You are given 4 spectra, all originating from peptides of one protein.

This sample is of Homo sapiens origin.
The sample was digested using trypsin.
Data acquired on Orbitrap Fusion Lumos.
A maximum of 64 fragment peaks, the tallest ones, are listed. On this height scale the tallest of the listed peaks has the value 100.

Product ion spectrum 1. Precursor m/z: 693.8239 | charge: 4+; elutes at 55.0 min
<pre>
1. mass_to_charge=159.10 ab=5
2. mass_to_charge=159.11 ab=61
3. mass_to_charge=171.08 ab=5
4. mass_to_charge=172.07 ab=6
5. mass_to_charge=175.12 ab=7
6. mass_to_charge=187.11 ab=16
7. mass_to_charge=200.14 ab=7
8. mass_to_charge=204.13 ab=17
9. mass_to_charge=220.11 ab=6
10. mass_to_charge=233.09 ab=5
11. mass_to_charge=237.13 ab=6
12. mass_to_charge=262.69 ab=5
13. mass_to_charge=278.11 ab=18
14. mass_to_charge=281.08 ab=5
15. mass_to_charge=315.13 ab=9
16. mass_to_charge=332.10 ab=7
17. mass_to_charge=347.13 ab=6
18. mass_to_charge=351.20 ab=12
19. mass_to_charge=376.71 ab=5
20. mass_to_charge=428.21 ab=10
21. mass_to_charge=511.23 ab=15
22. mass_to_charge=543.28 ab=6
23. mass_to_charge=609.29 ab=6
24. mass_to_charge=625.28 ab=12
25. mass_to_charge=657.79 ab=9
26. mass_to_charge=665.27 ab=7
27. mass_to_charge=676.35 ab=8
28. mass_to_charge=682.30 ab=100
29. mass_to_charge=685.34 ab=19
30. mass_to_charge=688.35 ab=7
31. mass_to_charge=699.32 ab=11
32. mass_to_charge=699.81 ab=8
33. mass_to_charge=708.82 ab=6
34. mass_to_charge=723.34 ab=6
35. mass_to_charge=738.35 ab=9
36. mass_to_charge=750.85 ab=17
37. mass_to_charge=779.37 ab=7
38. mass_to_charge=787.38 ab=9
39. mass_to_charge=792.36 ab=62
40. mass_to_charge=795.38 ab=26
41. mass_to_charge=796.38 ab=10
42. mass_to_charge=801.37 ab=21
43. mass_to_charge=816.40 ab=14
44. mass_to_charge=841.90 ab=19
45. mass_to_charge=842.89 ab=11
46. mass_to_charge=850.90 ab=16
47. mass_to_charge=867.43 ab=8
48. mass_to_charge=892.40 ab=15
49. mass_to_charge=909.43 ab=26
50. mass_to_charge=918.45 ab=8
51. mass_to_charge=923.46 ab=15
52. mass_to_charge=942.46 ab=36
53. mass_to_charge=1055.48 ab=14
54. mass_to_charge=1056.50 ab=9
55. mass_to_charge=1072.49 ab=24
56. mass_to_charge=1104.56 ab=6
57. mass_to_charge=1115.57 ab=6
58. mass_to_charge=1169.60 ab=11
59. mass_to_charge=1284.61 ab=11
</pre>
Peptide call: SVNGATAHPHIENDGTVYNIGNC(cam)FGK - 0.99
Explained peaks: 159.11 [a2]; 172.07 [int NG]; 187.11 [b2]; 204.13 [y2]; 278.11 [int YN]; 332.10 [int GNC(cam)]; 351.20 [y3]; 511.23 [y4]; 543.28 [b11(2+)]; 625.28 [y5]; 665.27 [y6-NH3]; 682.30 [y6]; 738.35 [b8]; 750.85 [b15(2+)]; 792.36 [b16-H2O(2+)]; 795.38 [y7]; 801.37 [b16(2+)]; 841.90 [b17-H2O(2+)]; 850.90 [b17(2+)]; 892.40 [y8-NH3]; 909.43 [y8]; 1055.48 [y9-NH3]; 1072.49 [y9]; 1284.61 [y24-H2O(2+)]

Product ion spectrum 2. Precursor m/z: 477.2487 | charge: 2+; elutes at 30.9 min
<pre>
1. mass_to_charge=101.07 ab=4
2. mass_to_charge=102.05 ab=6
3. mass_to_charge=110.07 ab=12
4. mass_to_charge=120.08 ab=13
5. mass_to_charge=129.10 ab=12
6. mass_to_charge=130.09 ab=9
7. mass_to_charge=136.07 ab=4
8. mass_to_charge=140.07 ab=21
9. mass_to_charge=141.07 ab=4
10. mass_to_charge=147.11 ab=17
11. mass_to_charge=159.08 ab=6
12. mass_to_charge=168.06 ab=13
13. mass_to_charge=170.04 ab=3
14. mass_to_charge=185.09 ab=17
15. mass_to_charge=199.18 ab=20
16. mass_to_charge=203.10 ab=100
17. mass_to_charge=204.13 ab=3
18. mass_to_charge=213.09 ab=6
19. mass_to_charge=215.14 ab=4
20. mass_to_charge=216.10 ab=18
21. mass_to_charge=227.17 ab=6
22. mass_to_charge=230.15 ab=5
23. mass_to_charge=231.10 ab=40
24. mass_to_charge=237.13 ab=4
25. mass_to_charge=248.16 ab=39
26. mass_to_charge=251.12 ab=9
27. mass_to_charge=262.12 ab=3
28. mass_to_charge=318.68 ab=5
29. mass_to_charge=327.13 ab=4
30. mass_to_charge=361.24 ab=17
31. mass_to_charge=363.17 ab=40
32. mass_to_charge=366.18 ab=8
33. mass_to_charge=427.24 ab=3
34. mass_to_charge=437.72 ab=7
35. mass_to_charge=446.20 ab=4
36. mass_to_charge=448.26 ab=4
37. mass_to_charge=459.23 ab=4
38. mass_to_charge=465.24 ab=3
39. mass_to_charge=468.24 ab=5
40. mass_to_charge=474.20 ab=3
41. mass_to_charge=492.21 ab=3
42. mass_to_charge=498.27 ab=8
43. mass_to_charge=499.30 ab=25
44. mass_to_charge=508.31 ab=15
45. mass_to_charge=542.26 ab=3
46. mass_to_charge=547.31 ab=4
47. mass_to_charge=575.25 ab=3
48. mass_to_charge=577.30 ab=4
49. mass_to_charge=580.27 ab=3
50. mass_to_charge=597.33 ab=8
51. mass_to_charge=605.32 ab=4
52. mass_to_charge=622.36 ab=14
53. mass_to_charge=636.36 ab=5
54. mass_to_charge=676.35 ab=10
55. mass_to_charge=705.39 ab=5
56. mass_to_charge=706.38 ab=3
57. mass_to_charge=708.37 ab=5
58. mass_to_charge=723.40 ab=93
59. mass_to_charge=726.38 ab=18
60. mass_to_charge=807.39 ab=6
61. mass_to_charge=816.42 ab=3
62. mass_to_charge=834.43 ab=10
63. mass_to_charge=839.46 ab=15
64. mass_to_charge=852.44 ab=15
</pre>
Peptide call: TETNFITK - 0.99
Explained peaks: 102.05 [imm. E]; 120.08 [imm. F]; 129.10 [y1-H2O]; 130.09 [y1-NH3]; 147.11 [y1]; 203.10 [a2]; 213.09 [b2-H2O]; 215.14 [int IT]; 216.10 [int TN]; 230.15 [y2-H2O]; 231.10 [b2]; 248.16 [y2]; 262.12 [int NF]; 361.24 [y3]; 363.17 [int TNF]; 468.24 [precursor-H2O(2+)]; 492.21 [int ETNF]; 508.31 [y4]; 575.25 [b5-H2O]; 622.36 [y5]; 705.39 [y6-H2O]; 706.38 [y6-NH3]; 723.40 [y6]; 807.39 [b7]; 834.43 [y7-H2O]; 852.44 [y7]

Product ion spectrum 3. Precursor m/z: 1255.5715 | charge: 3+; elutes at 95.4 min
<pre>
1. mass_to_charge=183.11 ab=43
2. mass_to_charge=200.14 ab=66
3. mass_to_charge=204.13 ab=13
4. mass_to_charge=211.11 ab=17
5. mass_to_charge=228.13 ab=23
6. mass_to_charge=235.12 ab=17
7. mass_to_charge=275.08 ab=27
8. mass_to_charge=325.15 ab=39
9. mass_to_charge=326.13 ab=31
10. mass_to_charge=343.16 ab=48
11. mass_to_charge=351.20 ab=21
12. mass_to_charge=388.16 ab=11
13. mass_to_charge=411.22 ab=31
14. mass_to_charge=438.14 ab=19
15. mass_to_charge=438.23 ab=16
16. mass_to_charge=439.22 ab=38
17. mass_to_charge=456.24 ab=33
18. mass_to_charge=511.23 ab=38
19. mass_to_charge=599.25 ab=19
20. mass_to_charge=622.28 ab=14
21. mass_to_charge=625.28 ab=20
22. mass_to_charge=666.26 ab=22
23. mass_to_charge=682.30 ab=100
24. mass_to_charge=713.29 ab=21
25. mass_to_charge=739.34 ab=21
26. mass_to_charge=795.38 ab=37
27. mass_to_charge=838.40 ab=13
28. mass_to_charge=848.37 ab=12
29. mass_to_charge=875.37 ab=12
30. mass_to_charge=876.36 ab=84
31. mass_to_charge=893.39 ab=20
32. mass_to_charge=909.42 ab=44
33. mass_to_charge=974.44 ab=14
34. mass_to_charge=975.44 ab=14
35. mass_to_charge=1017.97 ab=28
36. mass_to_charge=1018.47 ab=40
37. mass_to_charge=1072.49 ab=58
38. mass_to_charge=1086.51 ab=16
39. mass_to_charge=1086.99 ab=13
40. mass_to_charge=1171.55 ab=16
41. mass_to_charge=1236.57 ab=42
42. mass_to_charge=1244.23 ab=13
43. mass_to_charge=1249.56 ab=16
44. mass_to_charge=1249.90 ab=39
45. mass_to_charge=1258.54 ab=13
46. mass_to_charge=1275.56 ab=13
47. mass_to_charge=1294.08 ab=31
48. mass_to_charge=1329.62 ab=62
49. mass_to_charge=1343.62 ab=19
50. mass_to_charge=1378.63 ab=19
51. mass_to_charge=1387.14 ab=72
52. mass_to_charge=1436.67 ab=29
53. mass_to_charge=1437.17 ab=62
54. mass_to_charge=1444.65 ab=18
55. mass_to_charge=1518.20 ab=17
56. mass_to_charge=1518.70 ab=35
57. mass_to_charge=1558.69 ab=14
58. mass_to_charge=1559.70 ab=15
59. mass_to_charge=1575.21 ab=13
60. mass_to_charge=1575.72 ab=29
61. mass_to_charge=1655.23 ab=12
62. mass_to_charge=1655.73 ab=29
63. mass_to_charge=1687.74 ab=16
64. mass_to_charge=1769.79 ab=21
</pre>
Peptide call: QVDLC(cam)NYVSVN(deam)GATAHPHIENDGTVYNIGNC(cam)FGK - 0.98
Explained peaks: 200.14 [a2]; 204.13 [y2]; 211.11 [b2-NH3]; 228.13 [b2]; 235.12 [int HP]; 275.08 [int C(cam)N]; 325.15 [b3-H2O]; 326.13 [b3-NH3]; 343.16 [b3]; 351.20 [y3]; 388.16 [int LC(cam)N]; 438.14 [int C(cam)NY]; 439.22 [b4-NH3]; 456.24 [b4]; 511.23 [y4]; 599.25 [b5-NH3]; 625.28 [y5]; 682.30 [y6]; 713.29 [b6-NH3]; 795.38 [y7]; 875.37 [b7-H2O]; 876.36 [b7-NH3]; 893.39 [b7]; 909.42 [y8]; 974.44 [b8-H2O]; 975.44 [b8-H2O iso1]; 1017.97 [y18(2+)]; 1018.47 [y18(2+) iso1]; 1072.49 [y9]; 1086.51 [y19(2+)]; 1171.55 [y10]; 1236.57 [y23(2+)]; 1249.56 [precursor-H2O(3+)]; 1249.90 [precursor-NH3(3+)]; 1275.56 [b11-H2O]; 1294.08 [y24(2+)]; 1329.62 [y12]; 1343.62 [y25(2+)]; 1378.63 [y26-NH3(2+)]; 1387.14 [y26(2+)]; 1436.67 [y27(2+)]; 1437.17 [y27(2+) iso1]; 1444.65 [y13]; 1518.20 [y28(2+)]; 1518.70 [y28(2+) iso1]; 1558.69 [y14]; 1559.70 [y14 iso1]; 1575.21 [y29(2+)]; 1575.72 [b15-H2O]; 1655.23 [y30(2+)]; 1655.73 [y30(2+) iso1]; 1687.74 [y15]

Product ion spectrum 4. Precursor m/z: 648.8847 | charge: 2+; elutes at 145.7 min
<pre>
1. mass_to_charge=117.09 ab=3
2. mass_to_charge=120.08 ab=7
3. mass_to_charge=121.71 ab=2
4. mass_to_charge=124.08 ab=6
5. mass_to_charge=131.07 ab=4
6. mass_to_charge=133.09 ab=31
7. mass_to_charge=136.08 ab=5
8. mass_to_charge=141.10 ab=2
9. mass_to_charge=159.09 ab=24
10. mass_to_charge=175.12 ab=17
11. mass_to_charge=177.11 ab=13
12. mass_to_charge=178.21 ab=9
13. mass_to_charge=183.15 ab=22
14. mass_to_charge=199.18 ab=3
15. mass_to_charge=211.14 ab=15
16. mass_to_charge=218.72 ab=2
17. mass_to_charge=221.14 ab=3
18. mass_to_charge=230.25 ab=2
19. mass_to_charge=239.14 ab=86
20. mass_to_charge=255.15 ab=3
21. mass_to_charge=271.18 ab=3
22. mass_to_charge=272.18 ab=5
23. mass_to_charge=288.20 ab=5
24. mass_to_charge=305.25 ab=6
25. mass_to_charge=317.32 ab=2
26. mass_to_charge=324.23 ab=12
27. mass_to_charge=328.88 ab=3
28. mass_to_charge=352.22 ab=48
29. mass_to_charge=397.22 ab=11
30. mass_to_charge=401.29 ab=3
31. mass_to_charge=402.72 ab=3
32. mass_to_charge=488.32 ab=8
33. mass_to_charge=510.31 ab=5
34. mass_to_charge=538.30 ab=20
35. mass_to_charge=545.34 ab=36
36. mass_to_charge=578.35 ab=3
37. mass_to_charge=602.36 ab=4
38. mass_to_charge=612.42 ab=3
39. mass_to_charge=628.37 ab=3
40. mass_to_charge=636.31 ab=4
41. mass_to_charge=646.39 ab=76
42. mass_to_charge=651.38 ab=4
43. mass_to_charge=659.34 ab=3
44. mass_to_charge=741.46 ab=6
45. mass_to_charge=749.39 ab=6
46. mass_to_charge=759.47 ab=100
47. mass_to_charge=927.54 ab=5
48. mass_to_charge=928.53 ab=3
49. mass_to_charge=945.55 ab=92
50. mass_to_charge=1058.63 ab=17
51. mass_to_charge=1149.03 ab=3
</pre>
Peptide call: (fo)-IPLWLTGSLLR - 0.90
Explained peaks: 159.09 [imm. W]; 175.12 [y1]; 211.14 [a2]; 239.14 [b2]; 271.18 [y2-NH3]; 288.20 [y2]; 324.23 [a3]; 352.22 [b3]; 397.22 [int PLW]; 401.29 [y3]; 488.32 [y4]; 510.31 [a4]; 538.30 [b4]; 545.34 [y5]; 578.35 [y10(2+)]; 628.37 [y6-H2O]; 646.39 [y6]; 651.38 [b5]; 741.46 [y7-H2O]; 759.47 [y7]; 927.54 [y8-H2O]; 928.53 [y8-NH3]; 945.55 [y8]; 1058.63 [y9]

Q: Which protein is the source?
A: Retinoid isomerohydrolase (RPE65, Q16518).

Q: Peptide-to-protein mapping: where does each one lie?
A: IPLWLTGSLLR (34-44), TETNFITK (147-154), QVDLCNYVSVNGATAHPHIENDGTVYNIGNCFGK (165-198), SVNGATAHPHIENDGTVYNIGNCFGK (173-198).

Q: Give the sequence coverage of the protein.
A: They cover 53 of 533 residues (10%).